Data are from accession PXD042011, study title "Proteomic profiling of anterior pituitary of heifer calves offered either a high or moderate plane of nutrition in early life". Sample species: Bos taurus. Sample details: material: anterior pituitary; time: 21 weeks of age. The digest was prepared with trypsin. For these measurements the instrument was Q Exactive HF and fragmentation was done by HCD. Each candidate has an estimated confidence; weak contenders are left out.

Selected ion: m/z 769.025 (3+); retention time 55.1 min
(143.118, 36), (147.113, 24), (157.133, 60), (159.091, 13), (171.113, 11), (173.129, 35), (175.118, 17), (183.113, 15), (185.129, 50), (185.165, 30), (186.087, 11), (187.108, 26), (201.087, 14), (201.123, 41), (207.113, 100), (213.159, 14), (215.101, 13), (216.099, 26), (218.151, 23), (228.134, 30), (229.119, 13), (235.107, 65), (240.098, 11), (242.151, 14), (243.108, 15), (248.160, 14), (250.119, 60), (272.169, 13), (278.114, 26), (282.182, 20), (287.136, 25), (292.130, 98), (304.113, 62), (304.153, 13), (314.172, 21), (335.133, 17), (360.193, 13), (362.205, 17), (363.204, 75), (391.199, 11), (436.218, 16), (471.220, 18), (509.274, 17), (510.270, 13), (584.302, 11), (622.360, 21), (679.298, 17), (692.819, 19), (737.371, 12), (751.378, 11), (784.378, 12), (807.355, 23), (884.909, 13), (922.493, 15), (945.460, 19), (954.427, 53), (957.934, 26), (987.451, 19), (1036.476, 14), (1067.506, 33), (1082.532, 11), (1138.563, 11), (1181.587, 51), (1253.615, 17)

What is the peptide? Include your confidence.
YAGVFAENAEDSEGKDIFNTK, probability 99%

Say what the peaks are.
* 147.113 = y(1)+
* 248.160 = y(2)+
* 362.205 = y(3)+
* 509.274 = y(4)+
* 622.360 = y(5)+
* 737.371 = y(6)+
* 922.493 = y(8)+
* 1138.563 = y(10)+
* 1253.615 = y(11)+
* 784.378 = y(14)++
* 957.934 = y(17)++
* 235.107 = b(2)+
* 292.130 = b(3)+
* 391.199 = b(4)+
* 360.193 = y(6)-H2O++
* 207.113 = a(2)+
* 363.204 = a(4)+
* 228.134 = internal-AGV

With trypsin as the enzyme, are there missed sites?
It contains 1, located after K15.